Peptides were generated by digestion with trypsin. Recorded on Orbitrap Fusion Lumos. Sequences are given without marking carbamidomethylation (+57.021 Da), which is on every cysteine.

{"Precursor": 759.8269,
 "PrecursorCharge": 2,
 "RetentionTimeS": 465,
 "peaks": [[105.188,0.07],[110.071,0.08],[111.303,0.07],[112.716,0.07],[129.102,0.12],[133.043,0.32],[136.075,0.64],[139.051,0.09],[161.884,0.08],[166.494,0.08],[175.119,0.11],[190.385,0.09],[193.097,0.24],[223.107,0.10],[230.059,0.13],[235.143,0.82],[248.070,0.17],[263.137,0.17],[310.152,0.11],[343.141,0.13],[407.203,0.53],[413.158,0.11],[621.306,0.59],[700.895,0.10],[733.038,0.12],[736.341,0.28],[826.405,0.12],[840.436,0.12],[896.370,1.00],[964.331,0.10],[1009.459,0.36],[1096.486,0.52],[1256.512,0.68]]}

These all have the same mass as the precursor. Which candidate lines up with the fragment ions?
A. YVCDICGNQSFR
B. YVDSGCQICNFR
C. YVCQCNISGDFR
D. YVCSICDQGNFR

D: YVCSICDQGNFR.

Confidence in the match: 99%
Peak assignments:
133.043: immonium C(cam)
136.075: immonium Y
175.119: y1
230.059: int. CS-H2O
235.143: a2
248.070: int. CS
263.137: b2
621.306: y5
736.341: y6
896.370: y7
1009.459: y8
1096.486: y9
1256.512: y10